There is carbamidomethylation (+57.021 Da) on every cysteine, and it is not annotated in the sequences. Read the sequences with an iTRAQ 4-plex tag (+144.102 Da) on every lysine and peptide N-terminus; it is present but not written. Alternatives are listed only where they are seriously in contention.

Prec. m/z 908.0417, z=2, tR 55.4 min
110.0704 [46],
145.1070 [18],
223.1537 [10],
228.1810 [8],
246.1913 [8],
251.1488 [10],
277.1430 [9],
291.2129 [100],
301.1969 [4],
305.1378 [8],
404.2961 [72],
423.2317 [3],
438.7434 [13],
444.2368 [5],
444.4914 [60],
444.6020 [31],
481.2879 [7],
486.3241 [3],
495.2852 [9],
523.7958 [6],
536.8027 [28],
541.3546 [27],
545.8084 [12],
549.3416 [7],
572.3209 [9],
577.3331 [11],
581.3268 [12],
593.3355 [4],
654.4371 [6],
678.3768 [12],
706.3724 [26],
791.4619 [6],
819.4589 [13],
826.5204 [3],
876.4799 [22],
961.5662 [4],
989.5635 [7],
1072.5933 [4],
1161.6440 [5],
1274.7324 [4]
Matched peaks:
- 291.2129: y1 +K
- 404.2961: y2 +I
- 541.3546: y3 +H
- 654.4371: y4 +L
- 826.5204: y6 +TA
- 305.1378: b1 +C
- 577.3331: b2 +K
- 706.3724: b3 +E
- 819.4589: b4 +L
- 876.4799: b5 +G
- 989.5635: b6 +I
- 495.2852: b6^2
- 545.8084: b7^2 +T
- 1161.6440: b8 +A
- 581.3268: b8^2
- 1274.7324: b9 +L
- 1072.5933: b7-H2O
- 536.8027: b7-H2O^2
- 572.3209: b8-H2O^2
- 277.1430: a1
- 549.3416: a2
- 678.3768: a3
- 791.4619: a4
- 961.5662: a6
- 223.1537: internal LH-CO
- 251.1488: internal LH
- 423.2317: internal TALH
- 110.0704: imm(H)
- 145.1070: tag ion
Best match: CKELGITALHIK
P(correct): 99%
Mods: only the fixed ones | Mass error: -6.9 ppm | Explained intensity: 77% | Bonds covered: 11 of 11 | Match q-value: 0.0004 | Source protein: Small ribosomal subunit protein uS11 (RPS14, P62263) | Order not fixed by the main ion series: none

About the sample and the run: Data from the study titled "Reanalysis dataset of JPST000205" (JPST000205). Organism of origin: Homo sapiens. Recorded for this sample: strain: HCT116; material: cells; health: colorectal cancer; itraq mix: metastatic clone (116, 117) vs non-metastatic parent clone (114, 115). The proteins had been digested by trypsin. The instrument in this experiment was LTQ Orbitrap Velos.